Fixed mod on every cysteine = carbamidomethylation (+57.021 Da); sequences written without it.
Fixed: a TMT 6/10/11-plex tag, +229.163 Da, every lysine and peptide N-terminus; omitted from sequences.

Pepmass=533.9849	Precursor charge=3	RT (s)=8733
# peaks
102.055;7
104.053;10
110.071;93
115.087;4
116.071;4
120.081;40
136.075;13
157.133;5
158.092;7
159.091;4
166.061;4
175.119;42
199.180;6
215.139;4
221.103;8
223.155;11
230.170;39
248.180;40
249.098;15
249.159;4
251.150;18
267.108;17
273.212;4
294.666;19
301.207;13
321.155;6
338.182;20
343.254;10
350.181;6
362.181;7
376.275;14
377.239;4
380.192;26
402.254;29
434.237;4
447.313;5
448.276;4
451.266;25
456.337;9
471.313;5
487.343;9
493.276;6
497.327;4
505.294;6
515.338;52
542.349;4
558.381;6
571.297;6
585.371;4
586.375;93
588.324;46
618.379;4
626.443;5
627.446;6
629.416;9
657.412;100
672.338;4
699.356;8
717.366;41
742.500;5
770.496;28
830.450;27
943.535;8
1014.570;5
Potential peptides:
  ATLAALIEHLYR: firm, 99%
Mods: only the fixed ones; Chemical formula: C71[13C]4H123N18[15N]O19; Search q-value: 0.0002; Source protein: Arf-GAP with Rho-GAP domain, ANK repeat and PH domain-containing protein 2 (Arap2, Q8BZ05); Organism: Mus musculus; Observed mass: 1598.933 Da
Ion assignments: 102.055 immonium E | 110.071 immonium H | 136.075 immonium Y | 158.092 y1-17 | 175.119 y1 | 215.139 internal TL | 223.155 internal HL-28 | 230.170 cleaved tag | 249.098 internal EH-18 | 251.150 internal HL | 267.108 internal EH | 273.212 a1 | 294.666 y4^2 | 301.207 b1 | 321.155 y2-17 | 338.182 y2 | 350.181 y5-18^2 | 362.181 internal IEH-18 | 380.192 internal IEH | 402.254 b2 | 434.237 y3-17 | 451.266 y3 | 487.343 a3 | 493.276 internal LIEH | 497.327 b3-18 | 515.338 b3 | 558.381 a4 | 571.297 y4-17 | 586.375 b4 | 588.324 y4 | 629.416 a5 | 657.412 b5 | 699.356 y5-18 | 717.366 y5 | 742.500 a6 | 770.496 b6 | 830.450 y6 | 943.535 y7 | 1014.570 y8

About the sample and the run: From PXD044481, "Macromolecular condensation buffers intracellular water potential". In terms of species, the sample is from Mus musculus. Recorded for this sample: material: primary lung fibroblasts; tmt channels: control, hypoosmotic, hyperosmotic, low temperature, high temperature (duplicates) mixed in one run. The protease used was trypsin. Recorded with HCD fragmentation (instrument: Q Exactive).